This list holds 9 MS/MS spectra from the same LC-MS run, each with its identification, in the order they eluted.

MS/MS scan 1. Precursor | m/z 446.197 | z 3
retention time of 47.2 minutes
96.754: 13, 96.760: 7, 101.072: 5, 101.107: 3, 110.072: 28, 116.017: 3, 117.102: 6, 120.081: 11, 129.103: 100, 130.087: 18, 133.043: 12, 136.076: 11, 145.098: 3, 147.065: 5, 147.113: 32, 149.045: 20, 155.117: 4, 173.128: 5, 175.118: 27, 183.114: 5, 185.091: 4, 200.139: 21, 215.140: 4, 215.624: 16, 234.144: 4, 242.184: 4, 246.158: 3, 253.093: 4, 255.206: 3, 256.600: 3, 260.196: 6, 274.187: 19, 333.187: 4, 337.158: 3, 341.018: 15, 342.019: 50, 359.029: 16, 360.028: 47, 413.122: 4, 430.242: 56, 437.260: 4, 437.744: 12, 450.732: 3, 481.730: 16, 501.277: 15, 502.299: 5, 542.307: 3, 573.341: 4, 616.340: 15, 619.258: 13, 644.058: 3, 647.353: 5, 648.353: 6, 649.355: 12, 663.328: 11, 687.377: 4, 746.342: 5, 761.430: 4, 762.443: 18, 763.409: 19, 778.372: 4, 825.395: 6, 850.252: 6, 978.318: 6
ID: VC[Carbamidomethyl]DHC[Carbamidomethyl]YNQLK (prob. 99%)
Elemental formula: C55H85N17O18S2; Bond coverage: 7 of 9; Observed mass: 1335.569 Da
Interpreted peaks:
- Imm-Q, 101.072
- Imm-K, 101.107
- Imm-H, 110.072
- y1-18, 129.103
- y1-17, 130.087
- Imm-C(cam), 133.043
- Imm-Y, 136.076
- y1, 147.113
- y2-18, 242.184
- b4^2+, 256.600
- y2, 260.196
- y5^2+, 333.187
- y7^2+, 481.730
- y4, 502.299
- y9^2+, 619.258
- y6, 825.395

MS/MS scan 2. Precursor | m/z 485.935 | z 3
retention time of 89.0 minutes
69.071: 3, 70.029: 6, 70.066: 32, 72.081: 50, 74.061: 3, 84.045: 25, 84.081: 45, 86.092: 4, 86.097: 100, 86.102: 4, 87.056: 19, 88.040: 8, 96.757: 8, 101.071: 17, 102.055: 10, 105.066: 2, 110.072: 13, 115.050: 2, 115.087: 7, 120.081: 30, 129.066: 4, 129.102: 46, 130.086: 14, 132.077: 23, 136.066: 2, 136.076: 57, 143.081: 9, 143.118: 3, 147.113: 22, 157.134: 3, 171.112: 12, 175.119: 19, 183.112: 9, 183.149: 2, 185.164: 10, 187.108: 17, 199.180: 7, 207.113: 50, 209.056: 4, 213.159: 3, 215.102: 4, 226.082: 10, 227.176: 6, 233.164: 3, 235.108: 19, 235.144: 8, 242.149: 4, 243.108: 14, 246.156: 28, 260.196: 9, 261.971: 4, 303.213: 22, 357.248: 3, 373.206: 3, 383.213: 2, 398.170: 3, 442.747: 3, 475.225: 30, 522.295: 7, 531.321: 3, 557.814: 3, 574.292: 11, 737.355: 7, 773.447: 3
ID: NQVAAAQLEIDKR (prob. 99%)
Elemental formula: C61H106N20O21; Bond coverage: 7 of 12; Observed mass: 1454.783 Da
Interpreted peaks:
- Imm-V, 72.081
- Imm-E-18, 84.045
- Imm-K-17, 84.081
- Imm-L/I, 86.097
- a1, 87.056
- Imm-D, 88.040
- Imm-Q, 101.071
- Imm-E, 102.055
- y1, 175.119
- b2-17, 226.082
- int. VAA, 242.149
- b2, 243.108
- y2, 303.213
- y7-17^2+, 442.747
- y9^2+, 522.295
- y4, 531.321
- y10^2+, 557.814
- y6, 773.447
Another precursor seems to contribute: SFYVGGDAR/2 at m/z 486.23, with b2 235.108, y2 246.156, b3 398.170, y5 475.225, y6 574.292, y7 737.355

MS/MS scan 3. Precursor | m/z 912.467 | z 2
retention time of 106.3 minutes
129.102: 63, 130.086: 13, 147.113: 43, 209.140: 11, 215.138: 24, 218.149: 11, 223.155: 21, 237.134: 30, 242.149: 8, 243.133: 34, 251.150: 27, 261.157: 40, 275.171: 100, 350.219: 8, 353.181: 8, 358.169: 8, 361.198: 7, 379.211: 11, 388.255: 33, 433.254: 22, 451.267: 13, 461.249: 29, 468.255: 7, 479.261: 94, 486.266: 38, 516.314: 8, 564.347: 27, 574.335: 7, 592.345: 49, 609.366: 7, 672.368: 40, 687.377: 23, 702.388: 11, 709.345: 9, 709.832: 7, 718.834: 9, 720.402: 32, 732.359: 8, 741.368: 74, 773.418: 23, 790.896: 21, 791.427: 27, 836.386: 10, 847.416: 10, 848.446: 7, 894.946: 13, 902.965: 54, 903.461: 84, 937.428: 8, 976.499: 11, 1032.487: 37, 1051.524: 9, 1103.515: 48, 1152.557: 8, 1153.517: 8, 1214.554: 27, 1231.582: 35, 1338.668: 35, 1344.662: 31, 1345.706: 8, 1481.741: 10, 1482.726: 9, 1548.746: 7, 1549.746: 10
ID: KTGQAPGFTYTPSNINK (prob. 90%)
Elemental formula: C81H126N22O26; Bond coverage: 5 of 16; Observed mass: 1822.919 Da
Interpreted peaks:
- y1-18, 129.102
- y1-17, 130.086
- y1, 147.113
- y2, 261.157
- b5-18, 468.255
- b5, 486.266
- y6, 672.368
- y7, 773.418
- precursor-18^2+, 903.461
- b10, 1051.524
- b11, 1152.557
- y12, 1338.668
Another precursor seems to contribute: EIVHLQAGQC[Carbamidomethyl]GNQIGAK/2 at m/z 911.97, with y2 218.149, b2 243.133, y3 275.171, y4 388.255, b4 479.261, y5 516.314, b5 592.345, y7 687.377, b6 720.402, y10 1032.487, y12 1231.582, y13 1344.662

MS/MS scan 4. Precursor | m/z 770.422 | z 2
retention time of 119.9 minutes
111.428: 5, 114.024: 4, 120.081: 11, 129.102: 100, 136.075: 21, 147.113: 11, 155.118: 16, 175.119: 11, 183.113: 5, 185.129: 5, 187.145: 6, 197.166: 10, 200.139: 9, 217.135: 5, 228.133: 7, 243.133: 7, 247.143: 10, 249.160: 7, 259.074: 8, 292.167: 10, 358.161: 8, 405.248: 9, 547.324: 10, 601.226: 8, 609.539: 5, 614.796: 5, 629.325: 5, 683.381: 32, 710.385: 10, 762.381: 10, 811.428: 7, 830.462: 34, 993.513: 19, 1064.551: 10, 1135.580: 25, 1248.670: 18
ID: KYIAAYPETTLAAK (prob. 90%)
Elemental formula: C72H114N16O21; Bond coverage: 6 of 13; Observed mass: 1538.829 Da
Interpreted peaks:
- y1-18, 129.102
- Imm-Y, 136.075
- y1, 147.113
- y2-18, 200.139
- b2, 292.167
- b3, 405.248
- b5, 547.324
- b6, 710.385
- y8, 830.462
- y9, 993.513
- y10, 1064.551
- y11, 1135.580
- y12, 1248.670

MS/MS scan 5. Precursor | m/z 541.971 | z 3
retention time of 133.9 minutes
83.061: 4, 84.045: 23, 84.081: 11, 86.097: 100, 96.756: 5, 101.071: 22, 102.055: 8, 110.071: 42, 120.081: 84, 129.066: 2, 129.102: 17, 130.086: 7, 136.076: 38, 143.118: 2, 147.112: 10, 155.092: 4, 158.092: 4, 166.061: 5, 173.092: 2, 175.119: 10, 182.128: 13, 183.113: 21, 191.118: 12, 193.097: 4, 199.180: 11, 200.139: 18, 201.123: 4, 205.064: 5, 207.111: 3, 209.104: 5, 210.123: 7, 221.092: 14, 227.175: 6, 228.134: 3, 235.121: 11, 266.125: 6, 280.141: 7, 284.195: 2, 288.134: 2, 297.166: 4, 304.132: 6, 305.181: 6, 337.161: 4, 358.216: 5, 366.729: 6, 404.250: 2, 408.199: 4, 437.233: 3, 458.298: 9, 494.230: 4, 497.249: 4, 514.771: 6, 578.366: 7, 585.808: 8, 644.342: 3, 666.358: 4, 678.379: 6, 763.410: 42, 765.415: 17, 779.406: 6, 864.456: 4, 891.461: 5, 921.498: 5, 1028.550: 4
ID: QVLIAAHQPSYQLR (prob. 99%)
Elemental formula: C73H118N22O20; Bond coverage: 7 of 13; Observed mass: 1622.891 Da
Interpreted peaks:
- Imm-Q-17, 84.045
- Imm-L/I, 86.097
- a1, 101.071
- Imm-H, 110.071
- Imm-Y, 136.076
- y1-17, 158.092
- y1, 175.119
- int. LI-28, 199.180
- a2, 200.139
- int. AH, 209.104
- b2-18, 210.123
- int. LI, 227.175
- b2, 228.134
- int. HQ, 266.125
- int. AAH, 280.141
- int. AHQ, 337.161
- b7-18^2+, 358.216
- int. AAHQ, 408.199
- y7-18^2+, 437.233
- y8^2+, 514.771
- b6-18, 578.366
- y10^2+, 585.808
- y5, 666.358
- y6, 763.410
- y7, 891.461
- b10-17, 1028.550
Another precursor seems to contribute: YGVSGYPTLK/2 at m/z 542.79, with y1 147.112, b2 221.092, y4 458.298, y6 678.379, y7 765.415, y9 921.498

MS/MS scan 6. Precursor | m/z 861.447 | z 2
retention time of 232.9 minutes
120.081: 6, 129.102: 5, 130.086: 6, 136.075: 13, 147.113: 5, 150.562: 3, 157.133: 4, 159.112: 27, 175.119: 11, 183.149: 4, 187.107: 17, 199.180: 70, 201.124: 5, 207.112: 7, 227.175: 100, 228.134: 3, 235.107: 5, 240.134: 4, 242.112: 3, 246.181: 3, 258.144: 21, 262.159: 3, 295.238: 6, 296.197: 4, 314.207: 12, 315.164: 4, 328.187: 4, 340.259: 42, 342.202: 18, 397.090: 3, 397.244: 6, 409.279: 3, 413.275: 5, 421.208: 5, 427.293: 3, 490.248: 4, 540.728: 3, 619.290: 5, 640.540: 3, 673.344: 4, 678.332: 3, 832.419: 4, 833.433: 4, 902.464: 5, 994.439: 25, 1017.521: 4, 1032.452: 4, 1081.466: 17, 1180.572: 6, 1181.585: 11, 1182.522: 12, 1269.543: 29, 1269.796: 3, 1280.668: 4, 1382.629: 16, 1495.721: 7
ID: LLIISTSPYDEDEVK (prob. 99%)
Elemental formula: C77H124N16O28; Bond coverage: 10 of 14; Observed mass: 1720.879 Da
Interpreted peaks:
- y1-18, 129.102
- y1-17, 130.086
- Imm-Y, 136.075
- y1, 147.113
- a2, 199.180
- int. IS, 201.124
- b2, 227.175
- y2, 246.181
- int. IIS-18, 296.197
- int. IIS, 314.207
- b3, 340.259
- int. LIIS, 427.293
- y4, 490.248
- y5, 619.290
- y8, 994.439
- y9, 1081.466
- y10, 1182.522
- y11, 1269.543
- y12, 1382.629
- y13, 1495.721

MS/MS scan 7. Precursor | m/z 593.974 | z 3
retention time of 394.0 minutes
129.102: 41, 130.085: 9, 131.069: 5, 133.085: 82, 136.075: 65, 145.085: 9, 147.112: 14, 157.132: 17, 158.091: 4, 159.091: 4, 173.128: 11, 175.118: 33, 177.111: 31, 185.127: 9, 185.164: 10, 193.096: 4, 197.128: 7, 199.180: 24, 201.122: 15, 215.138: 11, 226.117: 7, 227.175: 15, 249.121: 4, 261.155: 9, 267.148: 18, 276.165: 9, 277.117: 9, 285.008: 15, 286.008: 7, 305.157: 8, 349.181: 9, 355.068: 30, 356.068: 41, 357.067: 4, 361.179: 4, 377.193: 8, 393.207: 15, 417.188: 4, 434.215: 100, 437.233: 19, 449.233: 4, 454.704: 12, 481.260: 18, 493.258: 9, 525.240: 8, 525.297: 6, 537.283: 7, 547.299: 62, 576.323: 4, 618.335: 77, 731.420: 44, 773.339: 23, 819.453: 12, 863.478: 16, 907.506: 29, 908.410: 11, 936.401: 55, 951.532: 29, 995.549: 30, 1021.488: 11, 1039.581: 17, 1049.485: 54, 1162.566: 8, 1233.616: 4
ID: DIRDSEGYLLALGMAR (prob. 99%)
Elemental formula: C76H126N22O25S; Bond coverage: 8 of 15; Observed mass: 1778.900 Da
Interpreted peaks:
- Imm-Y, 136.075
- int. LA-28, 157.132
- y1-17, 158.091
- y1, 175.118
- int. LA, 185.127
- int. LL-28, 199.180
- a2, 201.122
- int. LL, 227.175
- y3, 377.193
- y4-17, 417.188
- y4, 434.215
- b9^2+, 525.240
- y5, 547.299
- y6, 618.335
- y7, 731.420
- b7, 773.339
- a8, 908.410
- b8, 936.401
- a9, 1021.488
- b9, 1049.485
- b10, 1162.566
- b11, 1233.616

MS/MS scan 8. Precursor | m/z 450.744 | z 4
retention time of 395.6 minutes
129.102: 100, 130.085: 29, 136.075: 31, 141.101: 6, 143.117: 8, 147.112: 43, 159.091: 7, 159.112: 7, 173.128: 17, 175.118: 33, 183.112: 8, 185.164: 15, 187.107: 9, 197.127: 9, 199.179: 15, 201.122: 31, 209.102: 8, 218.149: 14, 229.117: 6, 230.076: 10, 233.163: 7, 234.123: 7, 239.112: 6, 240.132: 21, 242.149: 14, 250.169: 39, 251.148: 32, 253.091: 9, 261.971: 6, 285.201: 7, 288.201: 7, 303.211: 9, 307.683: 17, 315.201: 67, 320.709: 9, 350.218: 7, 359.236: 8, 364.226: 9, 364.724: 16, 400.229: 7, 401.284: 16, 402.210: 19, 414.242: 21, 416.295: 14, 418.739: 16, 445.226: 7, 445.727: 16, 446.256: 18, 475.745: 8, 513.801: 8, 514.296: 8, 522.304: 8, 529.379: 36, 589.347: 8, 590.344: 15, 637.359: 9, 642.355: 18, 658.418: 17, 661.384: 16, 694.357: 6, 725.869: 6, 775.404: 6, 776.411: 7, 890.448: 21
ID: VLHTAQSLFHDHVPAK (prob. 90%)
Elemental formula: C82H126N24O22; Bond coverage: 7 of 15; Observed mass: 1798.947 Da
Interpreted peaks:
- y1-18, 129.102
- y1-17, 130.085
- y1, 147.112
- a2, 185.164
- y2-17, 201.122
- y2, 218.149
- y3, 315.201
- b3, 350.218
- y7^2+, 402.210
- y8^2+, 475.745
- b5, 522.304
- y13^2+, 725.869

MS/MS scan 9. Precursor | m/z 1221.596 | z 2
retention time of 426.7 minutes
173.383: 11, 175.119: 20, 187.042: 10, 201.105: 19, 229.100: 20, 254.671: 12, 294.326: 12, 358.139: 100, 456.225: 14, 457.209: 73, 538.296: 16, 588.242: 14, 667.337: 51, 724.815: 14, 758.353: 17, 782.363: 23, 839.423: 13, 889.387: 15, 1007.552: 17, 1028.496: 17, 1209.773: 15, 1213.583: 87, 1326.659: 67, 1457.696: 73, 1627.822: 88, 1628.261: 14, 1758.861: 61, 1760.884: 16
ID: AGVPMEVMGLMLGQFVDEYTVR (prob. 99%)
Elemental formula: C108H172N26O32S3; Bond coverage: 11 of 21; Observed mass: 2441.177 Da
Interpreted peaks:
- y1, 175.119
- int. PM-28, 201.105
- int. PM, 229.100
- int. PME, 358.139
- b5, 456.225
- int. VPME, 457.209
- y4, 538.296
- y5, 667.337
- y6, 782.363
- y8, 1028.496
- y10, 1213.583
- y11, 1326.659
- y12, 1457.696
- y14, 1627.822
- y15, 1758.861

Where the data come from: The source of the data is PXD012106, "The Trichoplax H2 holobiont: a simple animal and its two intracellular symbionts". Source species: Trichoplax sp. H2. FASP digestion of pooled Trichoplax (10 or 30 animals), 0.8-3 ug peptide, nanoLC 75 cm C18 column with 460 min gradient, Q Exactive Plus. Sample conditions: material: whole animals. Cleaved with trypsin. Fragmentation | HCD.